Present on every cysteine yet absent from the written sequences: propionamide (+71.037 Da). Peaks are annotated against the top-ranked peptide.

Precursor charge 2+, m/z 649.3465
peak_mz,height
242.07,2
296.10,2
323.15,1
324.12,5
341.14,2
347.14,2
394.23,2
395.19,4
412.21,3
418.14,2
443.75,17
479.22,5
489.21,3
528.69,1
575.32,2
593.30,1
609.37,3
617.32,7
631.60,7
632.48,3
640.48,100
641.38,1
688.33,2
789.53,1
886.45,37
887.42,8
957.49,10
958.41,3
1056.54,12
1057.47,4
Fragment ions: 347.14 y3; 418.14 y4; 489.21 y5; 617.32 y7; 688.33 y8; 886.45 y10; 443.75 y10++; 957.49 y11; 479.22 y11++; 1056.54 y12; 341.14 b3; 412.21 b4; 323.15 b3-H2O; 324.12 b3-NH3; 394.23 b4-H2O; 593.30 b6-NH3; 640.48 precursor-H2O++; 887.42 y10 M+1; 958.41 y11 M+1; 1057.47 y12 M+1
Rank 1: QIVAPTAGAAAGDR (0.99)
Modified residues: none
Molecular formula: C54H92N18O19
Theoretical neutral mass: 1296.6786 Da
Precursor error: -0.1 ppm
Matched intensity: 90%
Backbone bonds with an ion: 8 of 13
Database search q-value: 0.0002

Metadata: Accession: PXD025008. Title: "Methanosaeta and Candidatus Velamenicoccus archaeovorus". The sample: run type: fraction series; organism: Methanosaeta and Candidatus Velamenicoccus archaeovorus (enrichment culture); material: cells; medium: methanogenic medium with limonene as carbon source; extract: 10 000 S pellet (10kS cells); fraction: gel slice 02. Protease for the digest: trypsin. How were the spectra acquired? On LTQ Orbitrap Velos, using CID. Fragments were measured at unit resolution, so match them within 0.5 m/z.